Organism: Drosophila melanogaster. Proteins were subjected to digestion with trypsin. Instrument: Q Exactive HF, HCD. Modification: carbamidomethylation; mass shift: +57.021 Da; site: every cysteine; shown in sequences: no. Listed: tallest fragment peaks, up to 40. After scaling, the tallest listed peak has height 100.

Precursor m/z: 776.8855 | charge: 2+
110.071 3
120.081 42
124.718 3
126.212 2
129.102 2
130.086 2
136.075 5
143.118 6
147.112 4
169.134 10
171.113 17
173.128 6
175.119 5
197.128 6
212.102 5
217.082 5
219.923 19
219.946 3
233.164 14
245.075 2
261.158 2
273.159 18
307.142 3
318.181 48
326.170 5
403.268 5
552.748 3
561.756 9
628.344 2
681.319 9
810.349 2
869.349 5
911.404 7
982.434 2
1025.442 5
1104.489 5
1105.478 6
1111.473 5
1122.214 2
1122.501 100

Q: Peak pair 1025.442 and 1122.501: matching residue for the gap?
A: Taking the difference yields 97.059, in agreement with proline (P), residue mass 97.053.

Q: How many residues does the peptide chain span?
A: 15 residues.

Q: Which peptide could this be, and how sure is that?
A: VAFIPNTESSSASSR - 0.99

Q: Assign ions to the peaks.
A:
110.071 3 ?
120.081 42 Imm-F
124.718 3 ?
126.212 2 ?
129.102 2 ?
130.086 2 ?
136.075 5 ?
143.118 6 a2
147.112 4 ?
169.134 10 ?
171.113 17 b2
173.128 6 ?
175.119 5 y1
197.128 6 ?
212.102 5 internal PN
217.082 5 internal ES
219.923 19 ?
219.946 3 ?
233.164 14 internal FI-CO
245.075 2 ?
261.158 2 internal FI
273.159 18 ?
307.142 3 ?
318.181 48 b3
326.170 5 ?
403.268 5 ?
552.748 3 y11-H2O 2+
561.756 9 y11 2+
628.344 2 ?
681.319 9 y7
810.349 2 ?
869.349 5 ?
911.404 7 y9
982.434 2 ?
1025.442 5 y10
1104.489 5 y11-H2O
1105.478 6 y11-NH3
1111.473 5 ?
1122.214 2 ?
1122.501 100 y11

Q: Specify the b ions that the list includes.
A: b2 and b3.

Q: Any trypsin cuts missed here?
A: Missed cleavages: none.

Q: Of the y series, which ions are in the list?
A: y1, y7, y9, y10 and y11.

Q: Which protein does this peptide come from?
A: UDP-glucose:glycoprotein glucosyltransferase (Uggt, Q09332), residues 785 to 799.